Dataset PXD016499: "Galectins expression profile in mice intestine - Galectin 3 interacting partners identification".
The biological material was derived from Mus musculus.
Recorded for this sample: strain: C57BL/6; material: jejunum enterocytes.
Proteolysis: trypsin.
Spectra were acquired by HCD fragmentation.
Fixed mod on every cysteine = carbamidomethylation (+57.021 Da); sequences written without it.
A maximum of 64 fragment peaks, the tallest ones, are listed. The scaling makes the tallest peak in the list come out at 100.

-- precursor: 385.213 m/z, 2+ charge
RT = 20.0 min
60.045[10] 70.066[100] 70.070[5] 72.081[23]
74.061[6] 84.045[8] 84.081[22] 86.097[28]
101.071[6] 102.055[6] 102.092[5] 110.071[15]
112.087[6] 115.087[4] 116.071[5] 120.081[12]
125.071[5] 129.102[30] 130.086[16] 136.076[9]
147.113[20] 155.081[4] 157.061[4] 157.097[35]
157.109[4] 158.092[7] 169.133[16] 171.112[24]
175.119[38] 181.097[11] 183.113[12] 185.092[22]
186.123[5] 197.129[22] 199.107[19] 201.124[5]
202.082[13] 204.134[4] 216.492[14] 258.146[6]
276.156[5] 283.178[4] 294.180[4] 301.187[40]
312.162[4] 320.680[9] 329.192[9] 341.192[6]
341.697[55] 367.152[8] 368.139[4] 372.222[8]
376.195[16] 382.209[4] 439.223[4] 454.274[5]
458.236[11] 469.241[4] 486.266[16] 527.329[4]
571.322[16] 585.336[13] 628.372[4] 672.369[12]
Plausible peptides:
1. SPVNAPGK 99%
Modified residues: none | Chemical formula: C33H56N10O11 | Intensity explained: 54% | Bonds covered: 7 of 7 | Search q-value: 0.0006 | From protein: Molybdenum cofactor sulfurase (Mocos, Q14CH1) | Residues: 225-232 | Species: Mus musculus
Explained peaks:
147.113: y_1
204.134: y_2
301.187: y_3
372.222: y_4
486.266: y_5
585.336: y_6
341.697: y_7++
185.092: b_2
469.241: b_5
129.102: y_1-H2O
130.086: y_1-NH3
186.123: y_2-H2O
283.178: y_3-H2O
60.045: a_1
157.097: a_2
155.081: int. PG
169.133: int. PV-CO
197.129: int. PV
382.209: int. PVNA
70.066: immonium P
72.081: immonium V
84.081: immonium K-NH3